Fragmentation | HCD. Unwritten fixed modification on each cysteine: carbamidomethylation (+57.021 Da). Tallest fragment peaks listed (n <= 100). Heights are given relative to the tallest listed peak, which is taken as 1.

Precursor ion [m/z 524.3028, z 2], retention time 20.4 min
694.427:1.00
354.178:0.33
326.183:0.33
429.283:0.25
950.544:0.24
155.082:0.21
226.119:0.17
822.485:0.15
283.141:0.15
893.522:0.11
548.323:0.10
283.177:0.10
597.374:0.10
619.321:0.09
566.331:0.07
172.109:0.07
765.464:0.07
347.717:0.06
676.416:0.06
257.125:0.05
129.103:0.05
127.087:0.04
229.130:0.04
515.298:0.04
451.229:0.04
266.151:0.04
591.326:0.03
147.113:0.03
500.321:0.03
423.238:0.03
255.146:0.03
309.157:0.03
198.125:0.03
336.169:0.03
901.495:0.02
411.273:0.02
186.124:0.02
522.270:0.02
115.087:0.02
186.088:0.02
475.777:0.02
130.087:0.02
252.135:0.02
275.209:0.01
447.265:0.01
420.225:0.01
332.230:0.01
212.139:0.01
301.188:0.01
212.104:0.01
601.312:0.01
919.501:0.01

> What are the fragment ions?
* 694.427 = y7
* 354.178 = b5
* 326.183 = a5
* 429.283 = y4
* 950.544 = y11
* 155.082 = b2
* 226.119 = b3
* 822.485 = y9
* 283.141 = b4
* 893.522 = y10
* 548.323 = int(PPAPGK)
* 283.177 = int(PGK)
* 597.374 = y6
* 619.321 = b8
* 765.464 = y8
* 347.717 = y7++
* 257.125 = int(GAGA)
* 129.103 = y1-H2O
* 127.087 = a2
* 515.298 = prec-H2O++
* 451.229 = b6
* 266.151 = int(APP)
* 591.326 = a8
* 147.113 = y1
* 500.321 = y5
* 423.238 = a6
* 255.146 = a4
* 198.125 = a3
* 336.169 = b5-H2O
* 901.495 = b11
* 411.273 = y4-H2O
* 186.124 = int(GK)
* 186.088 = int(GAG)
* 475.777 = y11++
* 130.087 = y1-NH3
* 275.209 = y2
* 447.265 = y10++
* 420.225 = int(PPAPG)
* 332.230 = y3
* 601.312 = b8-H2O

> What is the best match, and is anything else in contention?
- PGAGAPPAPGKK, 0.99

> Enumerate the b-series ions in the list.
b2, b3, b4, b5, b6, b8 and b11.

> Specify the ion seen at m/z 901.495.
The signal at m/z 901.495 corresponds to b11, namely the first 11 residues (PGAGAPPAPGK), charge 1+.

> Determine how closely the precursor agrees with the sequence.
m/z (calc) = 524.3009; error = +3.6 ppm.

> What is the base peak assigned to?
The peak at m/z 694.427 is assigned to y7, which represents the last 7 residues (PPAPGKK), charge 1+.